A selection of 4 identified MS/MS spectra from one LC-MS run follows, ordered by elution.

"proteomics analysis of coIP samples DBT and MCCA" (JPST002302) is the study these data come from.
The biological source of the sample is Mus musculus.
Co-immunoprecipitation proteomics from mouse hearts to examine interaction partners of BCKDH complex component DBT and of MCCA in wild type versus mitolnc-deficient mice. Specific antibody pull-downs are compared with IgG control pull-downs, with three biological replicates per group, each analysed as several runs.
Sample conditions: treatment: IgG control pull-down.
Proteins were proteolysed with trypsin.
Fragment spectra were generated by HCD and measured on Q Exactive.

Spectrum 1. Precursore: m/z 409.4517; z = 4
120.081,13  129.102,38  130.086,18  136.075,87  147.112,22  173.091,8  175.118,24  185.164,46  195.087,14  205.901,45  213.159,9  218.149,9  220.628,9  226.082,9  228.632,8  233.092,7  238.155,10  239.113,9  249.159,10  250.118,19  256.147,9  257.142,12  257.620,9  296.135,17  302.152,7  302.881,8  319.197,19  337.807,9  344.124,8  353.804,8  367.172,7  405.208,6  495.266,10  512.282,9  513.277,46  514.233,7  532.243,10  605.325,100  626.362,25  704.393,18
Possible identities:
* [Delta:H(2)C(2)]-M[Oxidation]KETAENYLGHTAK [0.90]
Peaks accounted for: y1-H2O = 129.102; y1-NH3 = 130.086; Y immonium = 136.075; y1 = 147.112; y2 = 218.149; y4 2+ = 228.632; b2-CH4SO = 238.155; y5 2+ = 257.142; b4-H2O 2+ = 257.620; internal GHT = 296.135; b2 = 302.152; y3 = 319.197; internal GHTA = 367.172; y5-H2O = 495.266; y5 = 513.277; b4-H2O = 514.233; b4 = 532.243; y6 = 626.362

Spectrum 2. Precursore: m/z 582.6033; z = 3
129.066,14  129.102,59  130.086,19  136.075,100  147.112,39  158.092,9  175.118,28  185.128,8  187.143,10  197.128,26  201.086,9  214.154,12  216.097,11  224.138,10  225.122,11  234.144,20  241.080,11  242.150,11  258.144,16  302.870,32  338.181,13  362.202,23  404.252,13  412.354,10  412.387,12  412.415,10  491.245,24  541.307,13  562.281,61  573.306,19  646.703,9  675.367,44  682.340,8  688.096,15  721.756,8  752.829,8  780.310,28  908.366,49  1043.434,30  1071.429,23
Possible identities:
* AGLEQGSDAGYLAESQK with a sodium ion in place of a proton (+21.982 Da); the site is not settled [0.90]
Peaks accounted for: b2 = 129.066; y1-H2O = 129.102; y1-NH3 = 130.086; Y immonium = 136.075; y1 = 147.112; internal LA = 185.128; internal AE = 201.086; a3 = 214.154; internal SQ = 216.097; b3-H2O = 224.138; b3 = 242.150; y2-NH3 = 258.144; y3 = 362.202; y4 = 491.245; y5 = 562.281; y6 = 675.367; y14 2+ = 752.829; b8 = 780.310; b10 = 908.366; a11 = 1043.434; b11 = 1071.429

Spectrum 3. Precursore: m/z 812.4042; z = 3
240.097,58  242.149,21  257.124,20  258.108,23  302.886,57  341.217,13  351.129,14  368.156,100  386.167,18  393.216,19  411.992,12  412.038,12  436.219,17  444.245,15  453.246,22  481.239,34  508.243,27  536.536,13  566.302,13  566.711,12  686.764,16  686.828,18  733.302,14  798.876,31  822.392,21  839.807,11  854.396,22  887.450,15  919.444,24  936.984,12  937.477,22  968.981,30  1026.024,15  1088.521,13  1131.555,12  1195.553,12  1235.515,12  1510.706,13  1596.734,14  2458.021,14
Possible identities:
* EQQIVIQSSGGLSKDDIEN[Deamidated]M[Oxidation]VK [0.90]
Peaks accounted for: b2-H2O = 240.097; internal QI = 242.149; internal QQ = 257.124; b2 = 258.108; internal QIV = 341.217; b3-H2O = 368.156; b3 = 386.167; y3 = 393.216; y4-CH4SO = 444.245; b4-H2O = 481.239; y4 = 508.243; y15 2+ = 798.876; y16-NH3 2+ = 854.396; y17-CH4SO 2+ = 887.450; y17 2+ = 919.444; y18-CH4SO 2+ = 936.984; y18 2+ = 968.981; y10-CH4SO = 1131.555; y10 = 1195.553; y15 = 1596.734

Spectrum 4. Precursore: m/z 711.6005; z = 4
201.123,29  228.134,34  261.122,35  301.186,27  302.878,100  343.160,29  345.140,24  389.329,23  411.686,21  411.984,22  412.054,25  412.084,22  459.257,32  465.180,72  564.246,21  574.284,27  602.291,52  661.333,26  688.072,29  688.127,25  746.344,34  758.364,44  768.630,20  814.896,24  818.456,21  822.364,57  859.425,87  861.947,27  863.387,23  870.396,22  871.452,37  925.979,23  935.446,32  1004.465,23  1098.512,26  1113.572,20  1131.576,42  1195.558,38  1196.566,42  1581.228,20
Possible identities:
* AKC[Carbamidomethyl]ELSSSVQTDINLPYLTM[Oxidation]DASGPK via the M+2 peak [0.85]
* anything else [0.15]
Peaks accounted for: y3 = 301.186; internal DIN = 343.160; internal QTD = 345.140; y8 2+ = 411.686; y5 = 459.257; y6 = 574.284; b5 = 602.291; y8-CH4SO = 758.364; b15-H2O 2+ = 814.896; y8 = 822.364; b8 = 863.387; y9-CH4SO = 871.452; y9 = 935.446; y10 = 1098.512; y11 = 1195.558; y11 iso1 = 1196.566